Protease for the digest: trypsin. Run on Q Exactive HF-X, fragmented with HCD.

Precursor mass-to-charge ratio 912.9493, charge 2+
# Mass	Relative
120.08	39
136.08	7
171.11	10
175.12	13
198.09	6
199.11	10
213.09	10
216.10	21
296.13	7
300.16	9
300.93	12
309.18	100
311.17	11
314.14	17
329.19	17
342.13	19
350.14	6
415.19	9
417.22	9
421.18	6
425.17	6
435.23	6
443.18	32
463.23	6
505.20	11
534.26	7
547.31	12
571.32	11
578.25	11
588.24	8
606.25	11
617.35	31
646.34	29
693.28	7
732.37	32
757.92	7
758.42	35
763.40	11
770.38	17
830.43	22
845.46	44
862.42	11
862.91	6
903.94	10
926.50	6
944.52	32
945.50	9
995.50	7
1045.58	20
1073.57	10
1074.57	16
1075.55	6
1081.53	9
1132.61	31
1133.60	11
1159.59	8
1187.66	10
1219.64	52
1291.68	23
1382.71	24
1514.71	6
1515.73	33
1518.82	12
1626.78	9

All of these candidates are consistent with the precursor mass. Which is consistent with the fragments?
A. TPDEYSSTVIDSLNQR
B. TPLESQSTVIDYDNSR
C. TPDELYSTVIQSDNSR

Final answer: A, TPDEYSSTVIDSLNQR. Per candidate, the matched b and y ions number 16 for A, 4 for B and 8 for C.

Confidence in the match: 0.99
Assigned peaks:
imm(Y)	136.08
a2	171.11
y1	175.12
b2	199.11
b3-H2O	296.13
b3	314.14
internal PDE	342.13
a4	415.19
y3	417.22
b4-H2O	425.17
b4	443.18
internal PDEY	505.20
b5-H2O	588.24
b5	606.25
y5	617.35
b6	693.28
y6	732.37
y7	845.46
y15 2+	862.42
p-H2O 2+	903.94
y8	944.52
y9	1045.58
y10	1132.61
y11	1219.64
y12	1382.71
y14	1626.78